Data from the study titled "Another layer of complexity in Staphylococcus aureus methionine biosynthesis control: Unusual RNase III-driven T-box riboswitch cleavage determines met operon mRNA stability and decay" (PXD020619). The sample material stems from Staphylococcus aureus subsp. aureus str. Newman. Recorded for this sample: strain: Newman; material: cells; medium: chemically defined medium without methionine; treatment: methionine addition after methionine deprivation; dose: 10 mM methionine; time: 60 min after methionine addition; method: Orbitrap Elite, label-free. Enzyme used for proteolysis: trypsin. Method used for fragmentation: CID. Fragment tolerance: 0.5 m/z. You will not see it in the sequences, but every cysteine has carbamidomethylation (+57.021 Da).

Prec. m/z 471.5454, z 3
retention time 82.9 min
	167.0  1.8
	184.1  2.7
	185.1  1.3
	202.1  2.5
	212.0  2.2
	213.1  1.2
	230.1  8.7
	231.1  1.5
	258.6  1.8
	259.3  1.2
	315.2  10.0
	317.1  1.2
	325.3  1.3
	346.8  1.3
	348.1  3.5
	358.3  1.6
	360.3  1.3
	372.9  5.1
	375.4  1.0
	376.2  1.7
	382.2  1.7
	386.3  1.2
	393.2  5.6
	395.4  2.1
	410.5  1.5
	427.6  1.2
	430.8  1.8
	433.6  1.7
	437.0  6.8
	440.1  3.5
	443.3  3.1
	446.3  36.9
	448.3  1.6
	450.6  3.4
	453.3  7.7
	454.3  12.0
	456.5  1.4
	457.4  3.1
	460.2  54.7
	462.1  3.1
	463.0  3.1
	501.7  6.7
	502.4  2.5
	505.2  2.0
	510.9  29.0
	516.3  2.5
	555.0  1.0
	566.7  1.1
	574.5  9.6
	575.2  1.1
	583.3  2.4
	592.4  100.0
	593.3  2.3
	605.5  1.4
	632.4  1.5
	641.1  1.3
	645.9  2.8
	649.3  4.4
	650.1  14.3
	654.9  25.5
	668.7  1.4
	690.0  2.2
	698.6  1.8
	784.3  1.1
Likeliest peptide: NDYEFDLGHFR
Certainty: secure
Also possible: nothing close
Mods: none; Molecular formula: C64H85N17O20; Calculated mass: 1411.6157 Da; Share of listed intensity explained: 51%; Bonds covered: 7 of 10; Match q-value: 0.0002; From protein: tRNA uridine(34) hydroxylase (trhO, A6QKH7); Order not fixed by the main ion series: G8-R11
Peak labels:
* 202.1 = a2
* 212.0 = b2-H2O
* 230.1 = b2
* 315.2 = y5++
* 372.9 = y6++
* 393.2 = b3
* 446.3 = y7++
* 510.9 = y8++
* 516.3 = y4
* 592.4 = y9++
* 650.1 = y10++